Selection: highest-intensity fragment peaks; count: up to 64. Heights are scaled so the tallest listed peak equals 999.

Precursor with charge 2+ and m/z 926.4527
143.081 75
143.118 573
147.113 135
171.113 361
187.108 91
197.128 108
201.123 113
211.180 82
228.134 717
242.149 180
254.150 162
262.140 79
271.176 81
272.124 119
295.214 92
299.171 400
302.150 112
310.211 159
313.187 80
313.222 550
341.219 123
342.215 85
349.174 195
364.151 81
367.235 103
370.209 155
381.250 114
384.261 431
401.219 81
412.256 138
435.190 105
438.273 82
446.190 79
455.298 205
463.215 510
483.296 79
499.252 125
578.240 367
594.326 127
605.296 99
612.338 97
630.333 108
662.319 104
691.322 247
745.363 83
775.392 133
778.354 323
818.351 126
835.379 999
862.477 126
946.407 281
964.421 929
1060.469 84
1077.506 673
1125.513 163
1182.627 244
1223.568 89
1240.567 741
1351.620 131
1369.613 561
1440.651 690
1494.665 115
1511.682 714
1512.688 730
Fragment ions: int AA 143.081 | a2+ 143.118 | y1+ 147.113 | b2+ 171.113 | int SL 201.123 | b3+ 228.134 | int GIA 242.149 | y2+ 262.140 | int AAE 272.124 | int GIAA 313.187 | a4+ 313.222 | b4+ 341.219 | y3+ 349.174 | int AEY 364.151 | a5+ 384.261 | b5+ 412.256 | int AAEY 435.190 | y4-NH3+ 446.190 | a6+ 455.298 | y4+ 463.215 | b6+ 483.296 | y5+ 578.240 | b7-H2O+ 594.326 | b7+ 612.338 | y6+ 691.322 | b8+ 775.392 | y7+ 778.354 | y8-NH3+ 818.351 | y8+ 835.379 | y9-H2O+ 946.407 | y9+ 964.421 | y10-NH3+ 1060.469 | y10+ 1077.506 | y11+ 1240.567 | y12+ 1369.613 | y13+ 1440.651 | y14-NH3+ 1494.665 | y14+ 1511.682 | y14+ M+1 1512.688
Leading candidate: GLGIAAEYIEGSLDNSDK (confidence 99%)
Molecular formula: C79H126N20O31 | Error: +0.6 ppm | Share of listed intensity explained: 80% | Backbone bonds with an ion: 16 of 17 | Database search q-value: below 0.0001 | Protein: Porin (Bd0574, Q6MQA4) | Position in protein: 314-331

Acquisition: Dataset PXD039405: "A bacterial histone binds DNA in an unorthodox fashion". The sample: organism: Bdellovibrio bacteriovorus; material: cells; extract: whole cell extract; method: Q Exactive, HCD, 120 min gradient. Digestion was done with trypsin. Fragmentation was carried out by HCD.